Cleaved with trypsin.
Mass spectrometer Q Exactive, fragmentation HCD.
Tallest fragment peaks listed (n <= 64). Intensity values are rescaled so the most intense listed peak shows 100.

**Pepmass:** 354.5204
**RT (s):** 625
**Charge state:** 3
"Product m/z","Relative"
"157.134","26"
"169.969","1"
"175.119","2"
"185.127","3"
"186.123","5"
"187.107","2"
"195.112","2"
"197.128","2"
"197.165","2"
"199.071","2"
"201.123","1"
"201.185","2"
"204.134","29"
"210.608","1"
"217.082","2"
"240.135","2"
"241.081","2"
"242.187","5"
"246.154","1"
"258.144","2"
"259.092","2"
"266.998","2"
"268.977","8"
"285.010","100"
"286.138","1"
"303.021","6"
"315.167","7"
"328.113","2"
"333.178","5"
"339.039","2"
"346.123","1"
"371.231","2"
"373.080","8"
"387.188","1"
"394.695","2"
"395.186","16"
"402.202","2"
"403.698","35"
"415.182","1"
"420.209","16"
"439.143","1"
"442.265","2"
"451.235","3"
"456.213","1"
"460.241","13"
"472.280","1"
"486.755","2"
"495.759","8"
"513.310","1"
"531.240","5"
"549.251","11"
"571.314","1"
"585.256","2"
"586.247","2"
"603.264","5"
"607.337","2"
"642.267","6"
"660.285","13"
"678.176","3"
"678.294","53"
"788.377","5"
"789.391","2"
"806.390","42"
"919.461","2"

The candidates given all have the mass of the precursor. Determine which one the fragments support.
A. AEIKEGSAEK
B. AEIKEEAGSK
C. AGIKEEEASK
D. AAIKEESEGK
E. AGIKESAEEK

D, i.e. AAIKEESEGK. Matched ions (b and y): 3 for A, 3 for B, 1 for C, 10 for D and 1 for E.

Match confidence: secure, 99%
Assigned peaks:
y2+ 204.134
y3+ 333.178
y4+ 420.209
y4++ 210.608
y5+ 549.251
y6+ 678.294
y7+ 806.390
y7++ 403.698
y8++ 460.241
y9++ 495.759
y2-H2O+ 186.123
y2-NH3+ 187.107
y3-H2O+ 315.167
y4-H2O+ 402.202
y5-H2O+ 531.240
y6-H2O+ 660.285
y7-H2O+ 788.377
y7-H2O++ 394.695
y7-NH3++ 395.186
y8-H2O++ 451.235
y9-H2O++ 486.755
internal-AI-CO 157.134
internal-AI 185.127
internal-ES-H2O 199.071
internal-ES 217.082
internal-KE-H2O 240.135
internal-EE-H2O 241.081
internal-IK 242.187
internal-KE 258.144
internal-EE 259.092
internal-EES-H2O 328.113
internal-EES 346.123
internal-IKE 371.231
internal-KEE 387.188
internal-AIKE 442.265